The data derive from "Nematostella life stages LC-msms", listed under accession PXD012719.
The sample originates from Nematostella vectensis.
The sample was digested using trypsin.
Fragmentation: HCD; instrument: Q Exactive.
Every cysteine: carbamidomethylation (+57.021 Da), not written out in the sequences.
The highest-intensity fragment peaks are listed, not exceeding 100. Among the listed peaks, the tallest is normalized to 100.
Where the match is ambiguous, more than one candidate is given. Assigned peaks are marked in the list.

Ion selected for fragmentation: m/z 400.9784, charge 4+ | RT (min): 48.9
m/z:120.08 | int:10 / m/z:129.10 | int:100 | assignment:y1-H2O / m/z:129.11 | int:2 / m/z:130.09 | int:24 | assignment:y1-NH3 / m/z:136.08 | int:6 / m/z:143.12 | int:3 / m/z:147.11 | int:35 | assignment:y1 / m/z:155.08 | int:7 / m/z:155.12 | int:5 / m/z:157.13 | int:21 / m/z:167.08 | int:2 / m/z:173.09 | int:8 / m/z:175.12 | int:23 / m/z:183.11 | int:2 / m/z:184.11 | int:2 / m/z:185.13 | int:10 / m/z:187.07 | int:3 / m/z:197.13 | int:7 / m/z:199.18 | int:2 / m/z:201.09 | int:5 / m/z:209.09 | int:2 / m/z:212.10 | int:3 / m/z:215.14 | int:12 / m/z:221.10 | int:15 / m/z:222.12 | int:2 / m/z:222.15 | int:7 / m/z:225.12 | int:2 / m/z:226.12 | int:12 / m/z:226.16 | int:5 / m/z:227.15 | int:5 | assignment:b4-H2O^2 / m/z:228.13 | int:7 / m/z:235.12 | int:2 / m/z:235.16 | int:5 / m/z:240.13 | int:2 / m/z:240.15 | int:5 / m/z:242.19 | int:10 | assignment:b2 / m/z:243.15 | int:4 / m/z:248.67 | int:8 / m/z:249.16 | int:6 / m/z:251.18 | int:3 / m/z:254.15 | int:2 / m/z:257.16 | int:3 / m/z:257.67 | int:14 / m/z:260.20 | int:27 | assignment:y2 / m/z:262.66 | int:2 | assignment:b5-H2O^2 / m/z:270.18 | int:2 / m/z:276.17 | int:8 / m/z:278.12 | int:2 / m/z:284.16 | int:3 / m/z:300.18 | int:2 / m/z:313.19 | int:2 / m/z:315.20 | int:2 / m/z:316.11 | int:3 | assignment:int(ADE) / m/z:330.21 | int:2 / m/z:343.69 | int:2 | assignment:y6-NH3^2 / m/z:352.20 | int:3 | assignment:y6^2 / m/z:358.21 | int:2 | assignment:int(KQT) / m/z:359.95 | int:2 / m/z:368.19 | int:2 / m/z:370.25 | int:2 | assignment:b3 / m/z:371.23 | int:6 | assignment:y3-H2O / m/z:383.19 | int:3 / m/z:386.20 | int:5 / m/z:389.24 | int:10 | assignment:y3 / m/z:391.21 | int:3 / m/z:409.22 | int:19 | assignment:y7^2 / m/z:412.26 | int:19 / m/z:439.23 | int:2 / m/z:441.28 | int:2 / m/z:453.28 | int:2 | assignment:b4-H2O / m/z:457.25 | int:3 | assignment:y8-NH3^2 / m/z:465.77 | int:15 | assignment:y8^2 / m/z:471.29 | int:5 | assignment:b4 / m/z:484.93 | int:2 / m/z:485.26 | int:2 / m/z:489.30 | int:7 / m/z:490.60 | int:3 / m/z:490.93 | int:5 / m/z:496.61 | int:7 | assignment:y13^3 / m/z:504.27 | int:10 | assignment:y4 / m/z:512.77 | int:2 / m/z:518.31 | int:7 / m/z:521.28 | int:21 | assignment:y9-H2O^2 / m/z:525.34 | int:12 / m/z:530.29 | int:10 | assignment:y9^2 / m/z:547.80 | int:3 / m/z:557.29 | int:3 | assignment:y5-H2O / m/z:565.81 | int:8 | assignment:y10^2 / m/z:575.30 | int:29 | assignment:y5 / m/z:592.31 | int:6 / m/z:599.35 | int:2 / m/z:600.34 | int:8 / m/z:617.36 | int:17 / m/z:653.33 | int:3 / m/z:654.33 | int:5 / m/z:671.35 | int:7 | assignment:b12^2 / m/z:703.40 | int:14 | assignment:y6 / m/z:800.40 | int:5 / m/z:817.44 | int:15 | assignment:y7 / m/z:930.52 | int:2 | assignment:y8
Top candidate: LKQTAELNKADELK, probability 0.99
Theoretical neutral mass: 1599.8832 Da | Precursor error: +0.8 ppm | Precursor neutral mass: 1599.884 Da | Stretches of unproven order: none